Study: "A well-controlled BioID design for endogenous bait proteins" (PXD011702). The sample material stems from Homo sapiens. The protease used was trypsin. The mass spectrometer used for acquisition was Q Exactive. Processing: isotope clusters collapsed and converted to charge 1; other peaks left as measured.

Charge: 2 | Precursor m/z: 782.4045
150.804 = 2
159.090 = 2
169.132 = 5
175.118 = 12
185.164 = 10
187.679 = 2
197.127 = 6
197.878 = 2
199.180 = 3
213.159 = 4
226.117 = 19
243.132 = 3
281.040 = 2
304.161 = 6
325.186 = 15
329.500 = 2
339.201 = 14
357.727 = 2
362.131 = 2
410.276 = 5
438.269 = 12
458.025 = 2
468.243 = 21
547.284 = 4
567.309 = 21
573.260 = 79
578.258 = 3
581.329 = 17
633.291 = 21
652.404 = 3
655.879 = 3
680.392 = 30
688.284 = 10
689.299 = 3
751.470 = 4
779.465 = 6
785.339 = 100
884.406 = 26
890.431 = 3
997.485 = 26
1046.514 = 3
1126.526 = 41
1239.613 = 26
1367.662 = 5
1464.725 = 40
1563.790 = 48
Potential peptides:
1. VPQLEIVPN(-nh3)SAEER: leaning, 70%
Precursor neutral mass: 1562.794 Da
Fragment ions:
  785.339 y7
  573.260 y5-H2O
  1563.790 parent
  1126.526 y10
  1464.725 y13
  680.392 b6
  997.485 y9
  1239.613 y11
  884.406 y8
  468.243 int. PQLE
  567.309 b5
  226.117 int. PQ
  581.329 int. PQLEI
  325.186 b3
  339.201 int. PQL
  175.118 y1
  438.269 b4
  185.164 int. IV-CO
  688.284 y6
  197.127 b2
  304.161 y2
  779.465 b7
  169.132 a2
  410.276 a4
  1367.662 y12
  751.470 a7
  213.159 int. IV
  243.132 int. LE